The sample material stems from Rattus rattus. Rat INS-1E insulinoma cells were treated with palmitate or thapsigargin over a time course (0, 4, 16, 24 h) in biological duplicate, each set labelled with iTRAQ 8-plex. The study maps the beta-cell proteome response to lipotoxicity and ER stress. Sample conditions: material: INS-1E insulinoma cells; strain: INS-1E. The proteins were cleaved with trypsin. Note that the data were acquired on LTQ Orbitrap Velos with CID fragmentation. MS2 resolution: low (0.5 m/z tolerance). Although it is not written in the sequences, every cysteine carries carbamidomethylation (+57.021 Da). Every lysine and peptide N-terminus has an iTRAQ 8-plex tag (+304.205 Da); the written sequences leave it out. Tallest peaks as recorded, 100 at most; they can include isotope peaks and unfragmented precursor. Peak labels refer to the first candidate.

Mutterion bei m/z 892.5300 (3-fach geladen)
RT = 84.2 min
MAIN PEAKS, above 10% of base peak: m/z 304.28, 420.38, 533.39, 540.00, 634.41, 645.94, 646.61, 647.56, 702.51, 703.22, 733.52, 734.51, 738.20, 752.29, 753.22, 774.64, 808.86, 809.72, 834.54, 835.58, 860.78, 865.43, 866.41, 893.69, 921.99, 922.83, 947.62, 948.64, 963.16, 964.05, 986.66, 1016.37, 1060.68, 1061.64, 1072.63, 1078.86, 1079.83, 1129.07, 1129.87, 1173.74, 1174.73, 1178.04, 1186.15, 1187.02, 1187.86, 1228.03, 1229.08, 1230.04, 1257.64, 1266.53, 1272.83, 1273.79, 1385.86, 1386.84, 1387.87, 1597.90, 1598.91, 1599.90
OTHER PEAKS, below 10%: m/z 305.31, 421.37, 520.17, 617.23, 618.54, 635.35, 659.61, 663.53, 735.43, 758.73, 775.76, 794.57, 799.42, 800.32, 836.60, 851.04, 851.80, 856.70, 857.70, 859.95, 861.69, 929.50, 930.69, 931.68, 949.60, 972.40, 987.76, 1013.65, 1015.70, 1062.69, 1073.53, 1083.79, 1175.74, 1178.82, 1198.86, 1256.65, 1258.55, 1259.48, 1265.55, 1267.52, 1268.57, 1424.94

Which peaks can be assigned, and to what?
304.28: y2, 420.38: b1, 421.37: b1 isotope, 533.39: b2, 540.00: b4^2+, 618.54: a3, 634.41: y5, 635.35: y5 isotope, 645.94: b6^2+, 646.61: b3, 647.56: b3 isotope, 702.51: b7^2+, 733.52: y6, 734.51: y6 isotope, 752.29: b8^2+, 808.86: b9^2+, 834.54: y7, 835.58: y7 isotope, 865.43: b10^2+, 921.99: b11^2+, 929.50: y8-H2O, 947.62: y8, 948.64: y8 isotope, 972.40: b12^2+, 1015.70: y15^2+, 1060.68: y9, 1061.64: y9 isotope, 1072.63: y16^2+, 1078.86: b4, 1079.83: b4 isotope, 1129.07: y17^2+, 1173.74: y10, 1174.73: y10 isotope, 1178.04: b16-H2O^2+, 1187.02: b16^2+, 1272.83: y11, 1273.79: y11 isotope, 1385.86: y12, 1386.84: y12 isotope, 1597.90: y14, 1598.91: y14 isotope

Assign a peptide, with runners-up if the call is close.
DLLKPDLVLLLTVNSEER
Assignment confidence: 99%

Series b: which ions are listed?
b1, b2, b3, b4, b6, b7, b8, b9, b10, b11, b12 and b16.

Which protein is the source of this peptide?
UMP-CMP kinase 2, mitochondrial (Cmpk2, D3ZC63, Rattus norvegicus), residues 365 to 382.

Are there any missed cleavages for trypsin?
Zero missed sites.